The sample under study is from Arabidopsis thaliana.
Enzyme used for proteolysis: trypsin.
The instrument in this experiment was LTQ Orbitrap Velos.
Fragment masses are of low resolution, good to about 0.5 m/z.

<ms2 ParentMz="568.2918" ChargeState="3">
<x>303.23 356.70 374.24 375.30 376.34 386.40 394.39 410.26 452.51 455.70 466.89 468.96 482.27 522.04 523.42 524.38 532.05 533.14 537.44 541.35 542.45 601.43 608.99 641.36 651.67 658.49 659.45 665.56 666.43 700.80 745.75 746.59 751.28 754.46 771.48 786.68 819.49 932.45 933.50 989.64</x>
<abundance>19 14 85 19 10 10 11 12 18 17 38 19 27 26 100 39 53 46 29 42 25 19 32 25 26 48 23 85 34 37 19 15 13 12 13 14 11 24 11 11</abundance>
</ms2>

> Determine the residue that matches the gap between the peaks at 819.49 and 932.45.
The gap equals 112.96 and corresponds to leucine or isoleucine (L/I), which has a residue mass of 113.08.

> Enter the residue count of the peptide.
15 residues long.

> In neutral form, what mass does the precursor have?
It comes to 1701.854 Da, via (m/z − 1.00728) × 3.

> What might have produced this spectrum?
YIHM[+15.9949]EEILGNIAGAR (confidence 0.98)

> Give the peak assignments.
y3+ 303.23
y4+ 374.24
y6+ 601.43
y7+ 658.49
y8+ 771.48
y8++ 386.40
b6+ 819.49
b6++ 410.26
b7+ 932.45
b7++ 466.89
b8++ 523.42
b10++ 608.99
b11++ 665.56
b12++ 700.80
y7-NH3+ 641.36
y8-NH3+ 754.46
y4+ isotope 375.30
y7+ isotope 659.45
b7+ isotope 933.50

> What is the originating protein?
Cell cycle control crn (Crooked neck) protein-like (Q8GTX9), residues 166 to 180 (shared; other genes: 4).

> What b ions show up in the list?
b6, b7, b8, b10, b11 and b12.

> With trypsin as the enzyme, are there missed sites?
None were missed.